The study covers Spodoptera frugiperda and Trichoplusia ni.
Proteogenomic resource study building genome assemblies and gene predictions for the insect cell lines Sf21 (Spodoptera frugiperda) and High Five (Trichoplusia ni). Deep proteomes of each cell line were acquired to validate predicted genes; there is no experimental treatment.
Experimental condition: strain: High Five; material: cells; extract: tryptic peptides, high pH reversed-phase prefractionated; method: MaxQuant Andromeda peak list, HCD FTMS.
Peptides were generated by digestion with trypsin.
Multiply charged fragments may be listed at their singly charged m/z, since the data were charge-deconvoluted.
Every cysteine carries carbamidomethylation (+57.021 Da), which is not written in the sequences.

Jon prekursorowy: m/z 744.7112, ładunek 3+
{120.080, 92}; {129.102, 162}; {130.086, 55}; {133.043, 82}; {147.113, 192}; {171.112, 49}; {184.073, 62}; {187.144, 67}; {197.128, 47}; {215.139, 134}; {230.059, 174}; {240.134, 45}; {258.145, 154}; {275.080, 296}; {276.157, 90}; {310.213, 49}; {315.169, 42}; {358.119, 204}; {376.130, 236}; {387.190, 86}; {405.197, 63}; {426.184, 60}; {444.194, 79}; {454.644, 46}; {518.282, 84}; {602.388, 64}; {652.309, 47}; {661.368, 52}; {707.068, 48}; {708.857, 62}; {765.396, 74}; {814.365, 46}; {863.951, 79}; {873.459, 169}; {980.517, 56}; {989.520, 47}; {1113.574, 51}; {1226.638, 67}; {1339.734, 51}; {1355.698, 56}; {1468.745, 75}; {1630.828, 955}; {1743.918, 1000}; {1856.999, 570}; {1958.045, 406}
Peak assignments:
129.102  y_1-H2O
130.086  y_1-NH3
133.043  a_1
147.113  y_1
187.144  TL-CO internal
197.128  TL-H2O internal
215.139  TL internal
258.145  y_2-H2O
275.080  b_2
276.157  y_2
358.119  b_3-H2O
376.130  b_3
387.190  y_3-H2O
405.197  y_3
518.282  y_4
652.309  y_10++
708.857  y_11++
765.396  y_12++
863.951  y_14-NH3++
1630.828  y_13
1743.918  y_14
1856.999  y_15
1958.045  y_16
Candidates, best first:
#1 CNTLITLIERENQELEEK [99%]
Modifications: only the fixed ones | Error: +0.6 ppm | Intensity explained: 78% | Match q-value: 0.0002 | Observed mass: 2231.112 Da